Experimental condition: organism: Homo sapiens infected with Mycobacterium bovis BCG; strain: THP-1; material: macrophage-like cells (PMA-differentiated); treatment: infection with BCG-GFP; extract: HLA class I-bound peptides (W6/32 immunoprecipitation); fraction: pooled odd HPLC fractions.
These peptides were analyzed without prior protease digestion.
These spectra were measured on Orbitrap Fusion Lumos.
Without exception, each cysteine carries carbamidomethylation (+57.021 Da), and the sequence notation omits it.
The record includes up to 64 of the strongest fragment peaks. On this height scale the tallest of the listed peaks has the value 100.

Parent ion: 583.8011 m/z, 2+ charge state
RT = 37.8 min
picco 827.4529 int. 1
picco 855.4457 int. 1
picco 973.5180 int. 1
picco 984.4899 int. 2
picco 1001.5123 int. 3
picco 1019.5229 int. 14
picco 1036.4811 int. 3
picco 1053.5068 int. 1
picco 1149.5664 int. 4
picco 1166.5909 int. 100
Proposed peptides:
1) LPRREGYEF: 90%
Precursor mass error: -0.3 ppm
Intensity explained: 85%
Bond coverage: 2 of 8
Protein: ATP synthase mitochondrial F1 complex assembly factor 1 (ATPAF1, Q5TC12)
Residues: 201-209
Order not shown by the fragments: P2-E8
Fragment ions: 1053.5068 y8+; 1001.5123 b8+; 1036.4811 y8-NH3+; 855.4457 b7-NH3+; 984.4899 b8-NH3+; 973.5180 a8+; 1166.5909 p+